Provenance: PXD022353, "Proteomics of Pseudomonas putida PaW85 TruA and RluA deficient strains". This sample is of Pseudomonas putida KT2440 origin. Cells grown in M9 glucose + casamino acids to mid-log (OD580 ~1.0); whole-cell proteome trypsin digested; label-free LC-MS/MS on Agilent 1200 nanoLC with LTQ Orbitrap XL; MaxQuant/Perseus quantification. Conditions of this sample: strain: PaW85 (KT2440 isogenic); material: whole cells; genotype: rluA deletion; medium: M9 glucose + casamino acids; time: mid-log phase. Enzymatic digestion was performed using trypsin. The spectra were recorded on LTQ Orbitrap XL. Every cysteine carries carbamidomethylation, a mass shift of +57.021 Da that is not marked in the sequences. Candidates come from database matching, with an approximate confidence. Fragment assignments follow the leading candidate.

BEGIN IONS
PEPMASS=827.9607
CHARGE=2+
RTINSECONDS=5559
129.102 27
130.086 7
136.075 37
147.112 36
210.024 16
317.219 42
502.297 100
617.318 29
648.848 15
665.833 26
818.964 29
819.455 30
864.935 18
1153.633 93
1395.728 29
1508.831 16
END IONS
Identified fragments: 147.112: y1 +K | 317.219: y3 +GL | 502.297: y6 +GGA | 617.318: y7 +D | 1153.633: b11 | 1395.728: b15 | 1508.831: b16 +L | 129.102: y1-H2O | 130.086: y1-NH3 | 818.964: precursor-H2O++ | 819.455: precursor-NH3++
Best candidate: LRSALNGQVVDGGAGLK
Confidence: 90%
Modified residues: none; Formula: C70H123N23O23; Calculated monoisotopic mass: 1653.9162 Da; Intensity explained: 80%; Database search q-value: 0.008; Protein's organism: Pseudomonas putida; Neutral mass: 1653.907 Da; Residues whose order the peaks leave open: L1-V10, G12-A14